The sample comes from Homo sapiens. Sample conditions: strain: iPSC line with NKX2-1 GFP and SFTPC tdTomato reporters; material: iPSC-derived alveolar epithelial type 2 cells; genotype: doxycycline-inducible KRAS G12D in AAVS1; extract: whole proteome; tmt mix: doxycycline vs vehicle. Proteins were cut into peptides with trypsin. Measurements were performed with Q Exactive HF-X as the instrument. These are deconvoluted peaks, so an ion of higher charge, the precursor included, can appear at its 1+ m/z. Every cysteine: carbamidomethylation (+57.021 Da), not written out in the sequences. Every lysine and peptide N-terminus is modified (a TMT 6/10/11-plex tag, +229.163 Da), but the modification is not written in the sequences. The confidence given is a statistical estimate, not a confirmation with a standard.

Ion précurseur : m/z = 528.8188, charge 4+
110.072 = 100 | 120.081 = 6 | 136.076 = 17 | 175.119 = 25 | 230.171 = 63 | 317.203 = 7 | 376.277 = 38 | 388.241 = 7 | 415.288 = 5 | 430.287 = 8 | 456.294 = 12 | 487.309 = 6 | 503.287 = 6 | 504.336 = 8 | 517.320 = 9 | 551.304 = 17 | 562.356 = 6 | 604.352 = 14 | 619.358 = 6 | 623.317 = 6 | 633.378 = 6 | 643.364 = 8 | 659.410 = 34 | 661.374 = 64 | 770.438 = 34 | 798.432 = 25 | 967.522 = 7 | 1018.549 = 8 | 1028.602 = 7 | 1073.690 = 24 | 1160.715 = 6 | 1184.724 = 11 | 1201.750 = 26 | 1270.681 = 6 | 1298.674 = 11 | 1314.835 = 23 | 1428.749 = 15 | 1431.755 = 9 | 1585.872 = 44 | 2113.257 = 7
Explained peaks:
Imm-H: 110.072
whole tag: 230.171
b1: 317.203
y1: 376.277
internal-GK: 415.288
b2: 430.287
b3: 517.320
y2: 562.356
b4: 604.352
a5: 633.378
b5-H2O: 643.364
y3: 659.410
b5: 661.374
a6: 770.438
b6: 798.432
y5: 1073.690
y6-NH3: 1184.724
y6: 1201.750
y7: 1314.835
Likeliest peptide: SLSSGHLQGKPWK
Confidence: high, 99%
Modified residues: only the fixed ones | Precursor error: +0.0 ppm | Matched intensity: 68% | Measured neutral mass: 2111.246 Da